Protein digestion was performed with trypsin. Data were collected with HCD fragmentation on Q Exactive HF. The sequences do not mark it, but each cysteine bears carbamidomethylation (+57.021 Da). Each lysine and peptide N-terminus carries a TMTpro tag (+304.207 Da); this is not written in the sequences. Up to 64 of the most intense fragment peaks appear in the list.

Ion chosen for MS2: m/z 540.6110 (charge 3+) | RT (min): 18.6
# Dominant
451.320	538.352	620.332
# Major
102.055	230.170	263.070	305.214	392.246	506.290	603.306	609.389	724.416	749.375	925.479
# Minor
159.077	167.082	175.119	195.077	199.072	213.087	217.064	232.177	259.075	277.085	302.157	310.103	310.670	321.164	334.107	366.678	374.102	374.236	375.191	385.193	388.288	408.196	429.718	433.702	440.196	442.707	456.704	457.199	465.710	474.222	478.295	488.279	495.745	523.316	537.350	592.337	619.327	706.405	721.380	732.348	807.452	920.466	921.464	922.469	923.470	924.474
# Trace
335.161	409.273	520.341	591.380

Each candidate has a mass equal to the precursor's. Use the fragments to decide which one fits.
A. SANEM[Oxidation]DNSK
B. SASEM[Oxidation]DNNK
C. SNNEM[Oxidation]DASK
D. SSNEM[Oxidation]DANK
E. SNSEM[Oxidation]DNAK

Select C (SNNEM[Oxidation]DASK).

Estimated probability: 99%
Interpreted peaks: imm. E 102.06; internal AS 159.08; internal EM[Oxidation]-H2O 259.08; internal M[Oxidation]D 263.07; internal EM[Oxidation] 277.09; whole tag 305.21; internal M[Oxidation]DA 334.11; b1+ 392.25; y1+ 451.32; a2+ 478.30; b2-H2O+ 488.28; b2+ 506.29; y2-H2O+ 520.34; y2+ 538.35; y3-H2O+ 591.38; a3+ 592.34; b3-NH3+ 603.31; y3+ 609.39; b3+ 620.33; y4-H2O+ 706.41; a4+ 721.38; y4+ 724.42; b4-NH3+ 732.35; b4+ 749.38; y5-CH4SO+ 807.45